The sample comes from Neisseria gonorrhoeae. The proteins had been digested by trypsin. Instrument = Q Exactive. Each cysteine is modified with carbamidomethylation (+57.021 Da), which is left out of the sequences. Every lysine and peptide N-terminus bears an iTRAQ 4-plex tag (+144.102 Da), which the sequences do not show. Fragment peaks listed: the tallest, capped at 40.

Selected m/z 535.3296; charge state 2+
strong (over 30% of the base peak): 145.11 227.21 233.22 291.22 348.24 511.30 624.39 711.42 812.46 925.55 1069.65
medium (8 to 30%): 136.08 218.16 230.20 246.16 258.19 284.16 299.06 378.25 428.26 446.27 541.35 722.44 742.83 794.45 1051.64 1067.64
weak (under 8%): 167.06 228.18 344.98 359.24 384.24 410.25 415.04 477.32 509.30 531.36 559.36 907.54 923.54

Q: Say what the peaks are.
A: 291.22: y1; 348.24: y2; 511.30: y3; 624.39: y4; 711.42: y5; 812.46: y6; 258.19: b1; 359.24: b2; 446.27: b3; 559.36: b4; 794.45: y6-H2O; 428.26: b3-H2O; 541.35: b4-H2O; 230.20: a1; 531.36: a4; 1069.65: prec; 136.08: imm. Y; 145.11: intact tag

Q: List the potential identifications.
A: ITSLYGK (secure)

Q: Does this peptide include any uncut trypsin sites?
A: No, none.

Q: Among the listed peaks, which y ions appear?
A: y1, y2, y3, y4, y5 and y6.

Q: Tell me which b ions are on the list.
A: b1, b2, b3 and b4.